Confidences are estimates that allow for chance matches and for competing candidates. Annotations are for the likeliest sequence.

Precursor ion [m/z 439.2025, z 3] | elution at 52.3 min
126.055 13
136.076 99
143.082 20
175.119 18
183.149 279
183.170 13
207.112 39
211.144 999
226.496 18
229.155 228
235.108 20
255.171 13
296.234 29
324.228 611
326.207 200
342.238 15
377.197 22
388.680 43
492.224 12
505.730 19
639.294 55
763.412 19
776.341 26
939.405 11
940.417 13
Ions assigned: 175.119 y1 | 377.197 y3 | 492.224 y4 | 639.294 y5 | 388.680 y6++ | 143.082 b2 | 939.405 b8 | 136.076 Imm-Y | 940.417 b8 iso1
Likeliest peptide: AAYAYHFDAMR, fairly high, 90%
Calculated mass: 1314.5815 Da; Share of listed intensity explained: 10%; Cleavages seen: 6 of 10; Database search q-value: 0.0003; Precursor neutral mass: 1314.586 Da

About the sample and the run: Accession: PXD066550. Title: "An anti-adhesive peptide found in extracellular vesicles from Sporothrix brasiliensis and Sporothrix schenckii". This one is from Sporothrix sp. Peptides were generated by digestion with trypsin. The mass spectrometer used was Orbitrap Exploris 480, with HCD as the fragmentation method.